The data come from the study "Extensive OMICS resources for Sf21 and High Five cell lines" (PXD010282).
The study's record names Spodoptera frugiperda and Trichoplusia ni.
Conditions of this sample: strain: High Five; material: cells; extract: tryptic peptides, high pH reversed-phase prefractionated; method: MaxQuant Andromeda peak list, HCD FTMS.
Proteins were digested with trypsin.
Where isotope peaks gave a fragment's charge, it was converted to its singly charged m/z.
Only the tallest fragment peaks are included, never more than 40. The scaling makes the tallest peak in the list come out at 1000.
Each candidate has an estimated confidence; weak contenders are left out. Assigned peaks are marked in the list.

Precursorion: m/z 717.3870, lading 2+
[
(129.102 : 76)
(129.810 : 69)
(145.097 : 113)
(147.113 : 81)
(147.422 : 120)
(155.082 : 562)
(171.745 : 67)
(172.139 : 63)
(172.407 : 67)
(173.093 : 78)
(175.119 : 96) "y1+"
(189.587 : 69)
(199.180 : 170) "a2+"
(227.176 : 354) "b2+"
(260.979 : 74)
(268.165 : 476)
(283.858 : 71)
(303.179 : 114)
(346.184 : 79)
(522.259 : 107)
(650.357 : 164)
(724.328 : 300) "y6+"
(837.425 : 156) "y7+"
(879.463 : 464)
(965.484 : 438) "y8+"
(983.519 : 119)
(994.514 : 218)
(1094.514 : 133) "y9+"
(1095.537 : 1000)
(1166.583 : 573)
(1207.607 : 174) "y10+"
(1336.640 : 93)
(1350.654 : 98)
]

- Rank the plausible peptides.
  ILLEQIMTTESR [99%]

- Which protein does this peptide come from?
  Non-structural maintenance of chromosomes element 1 homolog (LOC113496630, A0A7E5VTS0, Trichoplusia ni), residues 99 to 110.